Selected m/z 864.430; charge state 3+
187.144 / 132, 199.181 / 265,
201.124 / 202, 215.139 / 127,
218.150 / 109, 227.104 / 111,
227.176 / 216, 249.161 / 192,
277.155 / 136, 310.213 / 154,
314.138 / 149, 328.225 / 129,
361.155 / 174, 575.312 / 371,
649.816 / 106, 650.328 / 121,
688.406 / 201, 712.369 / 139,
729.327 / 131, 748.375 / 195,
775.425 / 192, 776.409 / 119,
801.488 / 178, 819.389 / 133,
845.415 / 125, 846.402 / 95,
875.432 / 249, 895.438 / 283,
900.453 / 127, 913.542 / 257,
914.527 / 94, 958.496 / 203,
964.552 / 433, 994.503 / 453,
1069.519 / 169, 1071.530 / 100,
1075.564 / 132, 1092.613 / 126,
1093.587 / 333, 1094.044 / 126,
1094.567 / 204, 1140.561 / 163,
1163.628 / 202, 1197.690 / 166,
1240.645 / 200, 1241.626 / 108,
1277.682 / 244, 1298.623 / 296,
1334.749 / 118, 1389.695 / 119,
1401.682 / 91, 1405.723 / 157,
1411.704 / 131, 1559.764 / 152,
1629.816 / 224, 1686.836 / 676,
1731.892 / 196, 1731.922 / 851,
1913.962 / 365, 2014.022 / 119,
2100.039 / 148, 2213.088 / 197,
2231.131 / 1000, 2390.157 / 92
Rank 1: SLC[Carbamidomethyl]PDTWPNWHGNLPEGVATLVK
ID confidence: 0.90
Modified residues: carbamidomethylation on C3
Theoretical neutral mass: 2590.2638 Da
Share of listed intensity explained: 22%
Backbone bonds with an ion: 6 of 22
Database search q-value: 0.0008
Neutral mass: 2590.268 Da
Peak assignments: y20+ (2231.131) | y16+ (1731.922) | y9+ (913.542) | b2+ (201.124) | b3+ (361.155) | y12+ (1197.690) | int PDT (314.138) | y13+ (1334.749)

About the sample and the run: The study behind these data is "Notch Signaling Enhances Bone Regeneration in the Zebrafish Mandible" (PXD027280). Taxonomy: Danio rerio. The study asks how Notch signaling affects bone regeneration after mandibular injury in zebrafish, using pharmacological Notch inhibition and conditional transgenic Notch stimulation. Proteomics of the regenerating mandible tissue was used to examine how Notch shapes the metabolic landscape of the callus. Experimental condition: material: regenerating mandible tissue. Protease used: trypsin. Spectra from Q Exactive HF. The peak lists were processed by MaxQuant, which moves fragments of known charge to their 1+ m/z.